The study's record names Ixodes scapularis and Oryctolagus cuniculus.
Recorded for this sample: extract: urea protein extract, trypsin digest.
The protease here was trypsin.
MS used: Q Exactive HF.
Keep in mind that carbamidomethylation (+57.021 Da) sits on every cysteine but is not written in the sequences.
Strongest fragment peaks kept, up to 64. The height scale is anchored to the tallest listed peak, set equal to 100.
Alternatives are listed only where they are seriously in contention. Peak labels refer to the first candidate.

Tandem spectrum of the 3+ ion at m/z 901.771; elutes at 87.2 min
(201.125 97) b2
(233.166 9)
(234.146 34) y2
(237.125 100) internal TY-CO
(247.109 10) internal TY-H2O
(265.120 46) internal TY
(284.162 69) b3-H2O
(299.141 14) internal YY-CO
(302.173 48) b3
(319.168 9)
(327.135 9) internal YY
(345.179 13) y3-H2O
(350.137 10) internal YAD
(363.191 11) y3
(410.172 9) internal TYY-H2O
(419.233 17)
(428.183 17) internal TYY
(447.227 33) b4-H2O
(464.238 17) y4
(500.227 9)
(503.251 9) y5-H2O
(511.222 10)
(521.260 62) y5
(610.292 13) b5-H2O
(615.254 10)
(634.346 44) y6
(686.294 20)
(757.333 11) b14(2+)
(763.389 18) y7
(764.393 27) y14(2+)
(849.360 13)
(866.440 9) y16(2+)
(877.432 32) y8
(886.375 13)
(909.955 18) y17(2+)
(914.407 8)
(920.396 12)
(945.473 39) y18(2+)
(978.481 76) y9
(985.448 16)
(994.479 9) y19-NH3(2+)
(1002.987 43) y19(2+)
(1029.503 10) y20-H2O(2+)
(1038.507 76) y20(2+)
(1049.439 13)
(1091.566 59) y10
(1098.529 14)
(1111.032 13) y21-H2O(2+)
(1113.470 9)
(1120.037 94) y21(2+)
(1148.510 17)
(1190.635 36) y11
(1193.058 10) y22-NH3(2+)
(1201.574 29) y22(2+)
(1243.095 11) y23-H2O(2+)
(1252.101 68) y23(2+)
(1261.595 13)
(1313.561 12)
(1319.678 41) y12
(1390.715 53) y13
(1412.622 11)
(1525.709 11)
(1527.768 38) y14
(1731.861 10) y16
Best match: TVTYYADASGFHAEVITNELGTESK - 0.99
Mods: none | Molecular formula: C119H179N29O43 | Calculated monoisotopic mass: 2702.2712 Da | Bond coverage: 21 of 24 | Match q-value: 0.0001 | Organism: Ixodes scapularis